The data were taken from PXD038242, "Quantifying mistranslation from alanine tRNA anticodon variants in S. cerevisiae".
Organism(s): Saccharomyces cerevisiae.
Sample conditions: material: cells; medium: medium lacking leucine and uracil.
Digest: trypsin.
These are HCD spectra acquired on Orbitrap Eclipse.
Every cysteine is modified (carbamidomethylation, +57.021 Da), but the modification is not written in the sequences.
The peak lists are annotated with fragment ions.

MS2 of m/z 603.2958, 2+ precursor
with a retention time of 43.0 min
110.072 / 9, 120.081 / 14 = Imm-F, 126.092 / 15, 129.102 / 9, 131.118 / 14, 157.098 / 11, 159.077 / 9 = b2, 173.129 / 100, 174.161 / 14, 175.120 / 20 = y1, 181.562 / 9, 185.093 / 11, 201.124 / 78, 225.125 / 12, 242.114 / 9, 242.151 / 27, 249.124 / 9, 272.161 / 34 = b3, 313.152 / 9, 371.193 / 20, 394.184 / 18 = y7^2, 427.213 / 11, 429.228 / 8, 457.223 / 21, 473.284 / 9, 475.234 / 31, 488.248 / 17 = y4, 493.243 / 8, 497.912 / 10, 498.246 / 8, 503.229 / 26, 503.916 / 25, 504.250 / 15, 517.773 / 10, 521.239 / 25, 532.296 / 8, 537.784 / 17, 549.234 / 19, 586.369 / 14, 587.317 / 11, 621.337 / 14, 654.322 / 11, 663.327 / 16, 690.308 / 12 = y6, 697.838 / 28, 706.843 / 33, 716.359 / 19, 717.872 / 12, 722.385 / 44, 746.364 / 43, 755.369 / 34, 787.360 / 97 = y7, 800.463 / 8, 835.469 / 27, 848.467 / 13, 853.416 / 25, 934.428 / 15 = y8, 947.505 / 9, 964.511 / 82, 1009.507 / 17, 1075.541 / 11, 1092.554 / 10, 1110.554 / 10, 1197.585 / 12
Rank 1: TGLFPSDTPDR
Confidence in the match: very high, 99%
Modified residues: none; Precursor mass error: +3.8 ppm; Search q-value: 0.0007; Observed mass: 1204.577 Da